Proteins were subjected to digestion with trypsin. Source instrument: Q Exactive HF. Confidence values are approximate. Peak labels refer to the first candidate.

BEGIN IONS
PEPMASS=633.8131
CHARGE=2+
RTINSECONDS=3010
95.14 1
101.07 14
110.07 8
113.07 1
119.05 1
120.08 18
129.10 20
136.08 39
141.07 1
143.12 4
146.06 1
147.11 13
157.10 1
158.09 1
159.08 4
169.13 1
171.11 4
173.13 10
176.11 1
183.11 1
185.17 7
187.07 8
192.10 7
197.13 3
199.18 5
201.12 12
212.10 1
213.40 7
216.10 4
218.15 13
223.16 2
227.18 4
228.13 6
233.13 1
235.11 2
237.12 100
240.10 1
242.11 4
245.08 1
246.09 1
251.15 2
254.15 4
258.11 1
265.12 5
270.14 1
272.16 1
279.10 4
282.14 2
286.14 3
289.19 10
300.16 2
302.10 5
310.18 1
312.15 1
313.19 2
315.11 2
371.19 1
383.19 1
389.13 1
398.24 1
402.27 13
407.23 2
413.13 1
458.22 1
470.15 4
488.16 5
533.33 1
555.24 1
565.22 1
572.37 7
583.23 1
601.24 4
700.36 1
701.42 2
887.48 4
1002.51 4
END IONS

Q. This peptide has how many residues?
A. Number of residues: 12.

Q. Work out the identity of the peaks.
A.
ion	m/z
y1	147.11
y2	218.15
y3	289.19
y4	402.27
y6	572.37
y7	701.42
y9	887.48
y10	1002.51
b2	265.12
y1-H2O	129.10
y2-NH3	201.12
y3-NH3	272.16
a2	237.12
internal GI-CO	143.12
internal GE-CO	159.08
internal GI	171.11
internal GE	187.07
internal IL-CO	199.18
internal IL	227.18
internal YD	279.10
internal EGI-H2O	282.14
internal EGI	300.16
internal DGE	302.10
immonium Y	136.08

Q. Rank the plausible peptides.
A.
* TYDGEEGILAAK (confidence 99%)

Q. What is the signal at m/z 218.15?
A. The signal at m/z 218.15 is annotated y2: the last 2 residues (AK), charge 1+.

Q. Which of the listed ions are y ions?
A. y1, y2, y3, y4, y6, y7, y9 and y10.

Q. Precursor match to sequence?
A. The expected m/z is 633.8142, making the error -1.8 ppm.